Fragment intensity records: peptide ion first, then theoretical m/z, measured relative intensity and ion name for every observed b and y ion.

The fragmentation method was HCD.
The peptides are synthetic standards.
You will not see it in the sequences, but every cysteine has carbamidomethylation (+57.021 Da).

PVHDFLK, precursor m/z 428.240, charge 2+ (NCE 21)
147.113: 23 [y1]; 197.128: 36 [b2]; 260.197: 4 [y2]; 330.179: 32 [y5²⁺]; 334.187: 6 [b3]; 379.713: 11 [y6²⁺]; 407.265: 15 [y3]; 449.214: 15 [b4]; 522.292: 13 [y4]; 596.283: 12 [b5]
659.351: 100 [y5]; 709.367: 18 [b6]; 758.420: 23 [y6]

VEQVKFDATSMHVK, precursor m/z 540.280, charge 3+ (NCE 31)
147.113: 35 [y1]; 229.118: 89 [b2]; 246.181: 20 [y2]; 301.160: 6 [y5²⁺]; 351.684: 12 [y6²⁺]; 357.177: 37 [b3]; 383.240: 21 [y3]; 514.281: 19 [y4]; 582.298: 53 [y10²⁺]; 601.313: 71 [y5]
631.832: 40 [y11²⁺]; 695.861: 63 [y12²⁺]; 702.360: 43 [y6]; 760.382: 100 [y13²⁺]; 773.397: 41 [y7]; 888.424: 36 [y8]; 917.473: 10 [b8]; 1035.493: 51 [y9]; 1163.588: 25 [y10]

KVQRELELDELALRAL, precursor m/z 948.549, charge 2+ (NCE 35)
132.102: 3 [y1]; 203.139: 3 [y2]; 228.171: 4 [b2]; 356.229: 6 [b3]; 359.240: 12 [y3]; 472.324: 10 [y4]; 512.330: 14 [b4]; 543.361: 12 [y5]; 556.309: 14 [b9²⁺]; 620.830: 26 [b10²⁺]
641.373: 9 [b5]; 656.445: 27 [y6]; 677.372: 13 [b11²⁺]; 712.891: 17 [b12²⁺]; 754.457: 3 [b6]; 769.433: 5 [b13²⁺]; 770.938: 4 [y13²⁺]; 785.488: 100 [y7]; 834.968: 6 [y14²⁺]; 847.483: 37 [b14²⁺]
883.002: 6 [b15²⁺]; 883.500: 42 [b7]; 884.502: 21 [y15²⁺]; 900.515: 16 [y8]; 996.584: 8 [b8]; 1013.599: 23 [y9]; 1111.611: 69 [b9]; 1142.642: 11 [y10]; 1240.653: 13 [b10]; 1255.726: 11 [y11]
1353.737: 4 [b11]; 1384.768: 10 [y12]; 1424.774: 5 [b12]

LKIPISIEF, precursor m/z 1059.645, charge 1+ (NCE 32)
242.186: 18 [b2]; 295.129: 14 [y2]; 355.270: 27 [b3]; 452.323: 11 [b4]; 565.407: 14 [b5]; 652.439: 10 [b6]; 705.382: 100 [y6]; 765.523: 17 [b7]; 818.466: 19 [y7]; 894.566: 12 [b8]

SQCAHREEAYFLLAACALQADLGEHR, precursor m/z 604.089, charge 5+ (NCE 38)
175.119: 43 [y1]; 216.098: 12 [b2]; 306.167: 5 [y5²⁺]; 312.178: 17 [y2]; 435.188: 4 [b7²⁺]; 441.220: 8 [y3]; 463.228: 6 [y8²⁺]; 498.242: 30 [y4]; 499.709: 23 [b8²⁺]; 535.228: 88 [b9²⁺]
555.289: 9 [y10²⁺]; 611.326: 41 [y5]; 616.759: 100 [b10²⁺]; 635.304: 8 [y11²⁺]; 690.294: 59 [b11²⁺]; 726.353: 22 [y6]; 746.836: 27 [b12²⁺]; 797.390: 37 [y7]; 803.378: 13 [b13²⁺]; 925.449: 24 [y8]
1038.533: 15 [y9]; 1069.448: 8 [b9]; 1109.570: 7 [y10]; 1232.511: 9 [b10]

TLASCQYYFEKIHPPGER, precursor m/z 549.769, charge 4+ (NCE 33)
175.119: 15 [y1]; 181.095: 1 [y3²⁺]; 215.139: 48 [b2]; 229.622: 2 [y4²⁺]; 278.148: 33 [y5²⁺]; 286.176: 4 [b3]; 346.677: 10 [y6²⁺]; 361.183: 2 [y3]; 403.219: 2 [y7²⁺]; 458.236: 22 [y4]
458.238: 22 [y11³⁺]; 467.267: 10 [y8²⁺]; 512.593: 2 [y12³⁺]; 531.788: 10 [y9²⁺]; 555.279: 100 [y13³⁺]; 555.289: 100 [y5]; 605.322: 28 [y10²⁺]; 608.623: 20 [y14³⁺]; 637.633: 16 [y15³⁺]; 661.312: 26 [y16³⁺]
686.854: 40 [y11²⁺]; 692.347: 31 [y6]; 768.386: 38 [y12²⁺]; 805.432: 11 [y7]; 832.415: 16 [y13²⁺]; 912.430: 8 [y14²⁺]; 933.526: 4 [y8]; 955.946: 3 [y15²⁺]; 1062.569: 3 [y9]; 1209.637: 2 [y10]

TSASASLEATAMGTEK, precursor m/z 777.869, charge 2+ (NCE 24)
189.087: 7 [b2]; 347.156: 10 [b4]; 418.193: 10 [b5]; 434.225: 27 [y4]; 469.218: 7 [y9²⁺]; 565.265: 21 [y5]; 636.302: 26 [y6]; 737.350: 40 [y7]; 808.387: 59 [y8]; 818.389: 8 [b9]
919.437: 9 [b10]; 937.430: 96 [y9]; 1050.514: 56 [y10]; 1137.546: 100 [y11]; 1208.583: 34 [y12]; 1295.615: 27 [y13]; 1366.652: 8 [y14]

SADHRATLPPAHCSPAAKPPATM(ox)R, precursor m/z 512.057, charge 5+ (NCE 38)
159.076: 44 [b2]; 175.119: 17 [y1]; 212.105: 15 [y3²⁺]; 274.103: 3 [b3]; 284.135: 7 [b5²⁺]; 296.150: 52 [y5²⁺]; 319.654: 8 [b6²⁺]; 322.154: 10 [y2]; 344.676: 96 [y6²⁺]; 352.527: 4 [y10³⁺]
370.178: 24 [b7²⁺]; 418.883: 7 [b12³⁺]; 423.202: 9 [y3]; 426.720: 37 [b8²⁺]; 472.226: 7 [b13³⁺]; 475.246: 51 [b9²⁺]; 494.239: 19 [y4]; 501.237: 13 [b14³⁺]; 523.773: 9 [b10²⁺]; 528.287: 50 [y10²⁺]
559.291: 26 [b11²⁺]; 571.803: 6 [y11²⁺]; 591.292: 100 [y5]; 627.821: 16 [b12²⁺]; 638.300: 6 [b6]; 651.818: 5 [y12²⁺]; 688.345: 72 [y6]; 688.346: 72 [b20³⁺]; 707.836: 12 [b13²⁺]; 739.348: 16 [b7]
751.352: 13 [b14²⁺]; 804.393: 5 [y15²⁺]; 835.397: 16 [b16²⁺]; 852.432: 54 [b8]; 1117.575: 22 [b11]

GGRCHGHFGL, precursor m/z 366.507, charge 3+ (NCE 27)
132.102: 24 [y1]; 189.123: 16 [y2]; 271.151: 2 [b3]; 284.624: 2 [b5²⁺]; 313.135: 4 [b6²⁺]; 336.192: 2 [y3]; 381.664: 100 [b7²⁺]; 431.182: 2 [b4]; 455.198: 12 [b8²⁺]; 473.251: 1 [y4]
483.709: 26 [b9²⁺]; 530.272: 3 [y5]; 568.241: 11 [b5]; 625.262: 31 [b6]; 667.331: 1 [y6]; 762.321: 7 [b7]

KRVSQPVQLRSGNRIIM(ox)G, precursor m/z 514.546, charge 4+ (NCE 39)
223.075: 10 [y2]; 236.156: 13 [b4²⁺]; 285.203: 5 [b2]; 300.185: 2 [b5²⁺]; 336.159: 3 [y3]; 348.711: 15 [b6²⁺]; 398.245: 6 [b7²⁺]; 398.247: 6 [b10³⁺]; 471.304: 14 [b4]; 486.273: 6 [y13³⁺]
510.274: 2 [y9²⁺]; 536.313: 12 [b14³⁺]; 566.816: 11 [y10²⁺]; 574.008: 5 [b15³⁺]; 599.362: 100 [b5]; 611.703: 3 [b16³⁺]; 630.846: 68 [y11²⁺]; 668.894: 5 [b12²⁺]; 680.380: 25 [y12²⁺]; 728.906: 47 [y13²⁺]
863.440: 3 [y8]

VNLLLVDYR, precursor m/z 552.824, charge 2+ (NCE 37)
175.119: 10 [y1]; 214.119: 66 [b2]; 327.203: 20 [b3]; 338.182: 100 [y2]; 440.287: 2 [b4]; 453.209: 6 [y3]; 552.278: 15 [y4]; 665.362: 41 [y5]; 778.446: 34 [y6]; 891.530: 20 [y7]
1005.573: 8 [y8]

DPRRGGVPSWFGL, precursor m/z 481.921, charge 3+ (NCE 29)
132.102: 64 [y1]; 189.123: 100 [y2]; 336.192: 15 [y3]; 369.704: 4 [b7²⁺]; 461.746: 19 [b9²⁺]; 554.786: 95 [b10²⁺]; 628.320: 63 [b11²⁺]; 656.831: 51 [b12²⁺]